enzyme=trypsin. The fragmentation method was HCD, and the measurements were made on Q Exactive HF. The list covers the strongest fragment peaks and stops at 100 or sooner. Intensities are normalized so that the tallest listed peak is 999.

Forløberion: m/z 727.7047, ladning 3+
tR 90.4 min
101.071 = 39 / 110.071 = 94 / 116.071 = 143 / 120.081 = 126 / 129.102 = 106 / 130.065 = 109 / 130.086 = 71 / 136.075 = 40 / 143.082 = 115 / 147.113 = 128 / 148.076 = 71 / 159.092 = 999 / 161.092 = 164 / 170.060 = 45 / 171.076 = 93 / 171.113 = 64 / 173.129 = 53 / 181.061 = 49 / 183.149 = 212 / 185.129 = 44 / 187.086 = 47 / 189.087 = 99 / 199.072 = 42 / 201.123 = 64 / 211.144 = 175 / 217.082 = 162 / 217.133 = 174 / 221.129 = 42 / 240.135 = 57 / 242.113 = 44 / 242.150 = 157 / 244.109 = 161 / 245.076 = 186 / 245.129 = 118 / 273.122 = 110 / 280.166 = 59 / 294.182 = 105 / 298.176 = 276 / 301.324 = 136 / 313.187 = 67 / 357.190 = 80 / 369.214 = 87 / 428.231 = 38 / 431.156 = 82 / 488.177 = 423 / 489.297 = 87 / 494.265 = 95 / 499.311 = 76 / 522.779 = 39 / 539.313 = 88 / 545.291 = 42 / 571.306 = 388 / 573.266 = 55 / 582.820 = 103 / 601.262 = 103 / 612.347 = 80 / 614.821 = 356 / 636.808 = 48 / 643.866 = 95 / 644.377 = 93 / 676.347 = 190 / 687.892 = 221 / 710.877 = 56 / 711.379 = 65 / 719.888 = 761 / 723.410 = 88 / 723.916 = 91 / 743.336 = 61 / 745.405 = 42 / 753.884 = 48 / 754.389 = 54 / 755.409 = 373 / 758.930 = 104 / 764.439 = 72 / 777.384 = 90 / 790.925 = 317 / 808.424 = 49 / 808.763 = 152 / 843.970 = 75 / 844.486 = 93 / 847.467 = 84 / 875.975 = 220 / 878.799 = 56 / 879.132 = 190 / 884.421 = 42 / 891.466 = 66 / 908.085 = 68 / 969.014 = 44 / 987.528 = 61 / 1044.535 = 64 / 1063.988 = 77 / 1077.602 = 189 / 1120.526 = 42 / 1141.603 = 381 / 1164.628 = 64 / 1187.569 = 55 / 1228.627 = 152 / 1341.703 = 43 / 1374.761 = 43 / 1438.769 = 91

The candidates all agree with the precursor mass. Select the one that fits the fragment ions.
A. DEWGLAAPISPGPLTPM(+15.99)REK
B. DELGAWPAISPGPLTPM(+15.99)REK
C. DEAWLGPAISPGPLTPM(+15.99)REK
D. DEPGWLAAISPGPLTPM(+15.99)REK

(A)

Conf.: confident, 99%
Peak labels:
y(1)-H2O	129.102
y(1)-NH3	130.086
AA internal	143.082
y(1)	147.113
immonium W	159.092
GL internal	171.113
IS-CO internal	173.129
PI-CO internal	183.149
LA internal	185.129
IS internal	201.123
PI internal	211.144
a(2)	217.082
AAP internal	240.135
SPG internal	242.113
GLA internal	242.150
WG internal	244.109
b(2)	245.076
PIS-H2O internal	280.166
PIS internal	298.176
GLAA internal	313.187
WGL internal	357.190
APIS internal	369.214
WGLA internal	428.231
b(3)	431.156
b(4)	488.177
y(8)²⁺	494.265
y(9)²⁺	522.779
y(10)²⁺	571.306
a(5)	573.266
y(11)-CH4SO²⁺	582.820
b(5)	601.262
y(5)-CH4SO	612.347
y(11)²⁺	614.821
y(5)	676.347
y(13)-CH4SO²⁺	687.892
y(13)-H2O²⁺	710.877
y(13)-NH3²⁺	711.379
y(13)²⁺	719.888
y(14)-CH4SO²⁺	723.410
y(14)-CH4SO²⁺ iso1	723.916
b(7)	743.336
y(14)²⁺	755.409
y(15)-CH4SO²⁺	758.930
y(6)	777.384
y(15)²⁺	790.925
y(16)²⁺	847.467
y(17)²⁺	875.975
y(18)²⁺	969.014
y(8)	987.528
y(10)-CH4SO	1077.602
y(10)	1141.603
y(11)-CH4SO	1164.628
y(11)	1228.627
y(13)	1438.769